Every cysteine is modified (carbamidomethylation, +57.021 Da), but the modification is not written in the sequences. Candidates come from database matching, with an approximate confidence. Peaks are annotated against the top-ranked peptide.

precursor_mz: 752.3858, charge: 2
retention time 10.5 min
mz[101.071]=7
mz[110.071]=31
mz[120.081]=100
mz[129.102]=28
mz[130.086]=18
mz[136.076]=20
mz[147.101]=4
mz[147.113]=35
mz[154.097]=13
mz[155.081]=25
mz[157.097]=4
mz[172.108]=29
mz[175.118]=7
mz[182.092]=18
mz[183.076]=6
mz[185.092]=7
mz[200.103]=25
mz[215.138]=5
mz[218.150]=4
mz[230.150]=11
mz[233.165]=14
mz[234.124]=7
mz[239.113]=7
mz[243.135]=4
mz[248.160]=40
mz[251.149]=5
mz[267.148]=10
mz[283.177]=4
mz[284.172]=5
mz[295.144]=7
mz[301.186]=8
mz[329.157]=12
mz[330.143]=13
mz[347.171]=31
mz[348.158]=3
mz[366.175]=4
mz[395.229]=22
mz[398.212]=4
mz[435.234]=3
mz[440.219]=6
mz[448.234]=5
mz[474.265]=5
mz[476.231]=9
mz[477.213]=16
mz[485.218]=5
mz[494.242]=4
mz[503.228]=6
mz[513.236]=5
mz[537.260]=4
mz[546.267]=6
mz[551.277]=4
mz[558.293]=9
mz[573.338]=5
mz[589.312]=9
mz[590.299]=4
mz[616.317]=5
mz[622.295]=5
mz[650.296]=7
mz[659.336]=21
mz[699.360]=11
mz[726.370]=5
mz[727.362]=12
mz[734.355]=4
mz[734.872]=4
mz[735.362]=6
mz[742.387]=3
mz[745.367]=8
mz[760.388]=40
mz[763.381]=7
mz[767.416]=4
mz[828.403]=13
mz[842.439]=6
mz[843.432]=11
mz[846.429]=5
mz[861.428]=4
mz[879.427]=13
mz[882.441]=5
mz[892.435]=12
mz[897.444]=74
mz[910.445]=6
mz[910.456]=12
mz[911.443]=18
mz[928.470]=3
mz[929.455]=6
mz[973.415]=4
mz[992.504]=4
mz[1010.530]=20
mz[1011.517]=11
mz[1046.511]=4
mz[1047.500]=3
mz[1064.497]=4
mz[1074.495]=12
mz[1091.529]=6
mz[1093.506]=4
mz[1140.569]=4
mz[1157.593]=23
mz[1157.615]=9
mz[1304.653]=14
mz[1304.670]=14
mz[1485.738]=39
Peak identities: 147.113 y1; 248.160 y2; 395.229 y3; 558.293 y4; 659.336 y5; 760.388 y6; 897.444 y7; 1010.530 y8; 1157.593 y9; 1304.670 y10; 200.103 b2; 347.171 b3; 494.242 b4; 129.102 y1-H2O; 130.086 y1-NH3; 230.150 y2-H2O; 879.427 y7-H2O; 440.219 y7-H2O^2; 1140.569 y9-NH3; 182.092 b2-H2O; 183.076 b2-NH3; 329.157 b3-H2O; 330.143 b3-NH3; 476.231 b4-H2O; 477.213 b4-NH3; 589.312 b5-H2O; 590.299 b5-NH3; 726.370 b6-H2O; 727.362 b6-NH3; 828.403 b7-NH3; 928.470 b8-H2O; 929.455 b8-NH3; 1091.529 b9-H2O; 546.267 b9-H2O^2; 101.071 a1; 172.108 a2; 239.113 internal HT; 251.149 internal LH; 267.148 internal FF-CO; 295.144 internal FF; 503.228 internal HTTY; 513.236 internal TTYF; 110.071 imm(H); 120.081 imm(F); 136.076 imm(Y)
Assignment: QAFFLHTTYFTK (99%)
PTMs: none | Monoisotopic mass: 1502.7558 Da | Cleavages seen: 10 of 11 | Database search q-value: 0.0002 | Observed mass: 1502.757 Da | Order taken from the database: Q1-A2

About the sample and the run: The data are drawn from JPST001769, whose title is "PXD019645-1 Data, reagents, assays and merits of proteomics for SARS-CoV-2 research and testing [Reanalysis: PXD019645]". The peptides result from digestion with trypsin. The mass spectrometer was Orbitrap Fusion Lumos.